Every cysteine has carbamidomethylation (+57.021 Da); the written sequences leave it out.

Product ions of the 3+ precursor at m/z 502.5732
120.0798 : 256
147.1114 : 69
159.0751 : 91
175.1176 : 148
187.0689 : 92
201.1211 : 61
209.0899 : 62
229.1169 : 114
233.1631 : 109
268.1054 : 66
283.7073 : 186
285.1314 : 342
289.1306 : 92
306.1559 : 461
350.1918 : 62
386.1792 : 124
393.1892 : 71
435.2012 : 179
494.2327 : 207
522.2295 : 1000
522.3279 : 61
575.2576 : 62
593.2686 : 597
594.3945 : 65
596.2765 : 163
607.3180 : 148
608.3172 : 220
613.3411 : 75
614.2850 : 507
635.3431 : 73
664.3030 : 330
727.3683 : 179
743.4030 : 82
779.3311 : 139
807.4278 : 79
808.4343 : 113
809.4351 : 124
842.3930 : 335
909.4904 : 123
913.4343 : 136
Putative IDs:
1. FHTLDIDAASEMR, firm, 99%
Precursor error: -0.2 ppm
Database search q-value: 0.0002
Residues whose order the peaks leave open: F1-H2, L4-D5
Interpreted peaks: 120.0798 imm(F), 159.0751 int(AS), 175.1176 y1, 187.0689 int(DA), 201.1211 int(LD-CO), 229.1169 int(LD), 285.1314 b2, 289.1306 y2-NH3, 306.1559 y2, 386.1792 b3, 435.2012 y3, 522.2295 y4, 575.2576 y5-H2O, 593.2686 y5, 596.2765 b5-H2O, 614.2850 b5, 664.3030 y6, 727.3683 b6, 779.3311 y7, 842.3930 b7, 913.4343 b8

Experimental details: The protease used was trypsin. MS instrument: Orbitrap Exploris 480 | fragmentation: HCD.